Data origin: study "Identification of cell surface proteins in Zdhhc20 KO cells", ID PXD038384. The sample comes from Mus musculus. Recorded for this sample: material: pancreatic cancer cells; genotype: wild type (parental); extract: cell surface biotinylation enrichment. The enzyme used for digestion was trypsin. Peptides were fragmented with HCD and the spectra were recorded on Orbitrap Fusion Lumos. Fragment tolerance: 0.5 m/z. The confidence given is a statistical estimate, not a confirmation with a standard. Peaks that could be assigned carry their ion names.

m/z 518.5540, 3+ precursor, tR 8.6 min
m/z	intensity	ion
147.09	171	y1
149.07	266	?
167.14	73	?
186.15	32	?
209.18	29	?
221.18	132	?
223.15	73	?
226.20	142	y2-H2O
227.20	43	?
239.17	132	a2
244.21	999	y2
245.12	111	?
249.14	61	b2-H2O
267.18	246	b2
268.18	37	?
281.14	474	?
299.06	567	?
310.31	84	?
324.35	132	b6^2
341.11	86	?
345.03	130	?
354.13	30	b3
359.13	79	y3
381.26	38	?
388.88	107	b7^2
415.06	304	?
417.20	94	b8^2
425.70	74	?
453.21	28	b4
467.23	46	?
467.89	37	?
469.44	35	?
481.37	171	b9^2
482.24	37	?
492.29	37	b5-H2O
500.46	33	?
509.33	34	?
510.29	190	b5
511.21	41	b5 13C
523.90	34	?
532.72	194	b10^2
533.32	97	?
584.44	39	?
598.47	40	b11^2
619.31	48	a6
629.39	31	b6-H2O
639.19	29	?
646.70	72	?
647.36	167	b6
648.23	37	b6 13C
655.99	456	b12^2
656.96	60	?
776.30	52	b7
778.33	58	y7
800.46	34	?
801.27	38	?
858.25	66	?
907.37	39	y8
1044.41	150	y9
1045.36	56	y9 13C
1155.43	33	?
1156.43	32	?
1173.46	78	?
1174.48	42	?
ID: HESVGHEGQCMDPK (99%)
Formula: C62H96N20O23S2 | Theoretical neutral mass: 1552.6399 Da | Share of listed intensity explained: 54% | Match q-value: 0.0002 | Protein match: Paired immunoglobulin-like type 2 receptor alpha (Pilra, Q2YFS3) | Location: 244-257 | Taxon: Mus musculus | Precursor neutral mass: 1552.640 Da | Order not shown by the fragments: H1-E2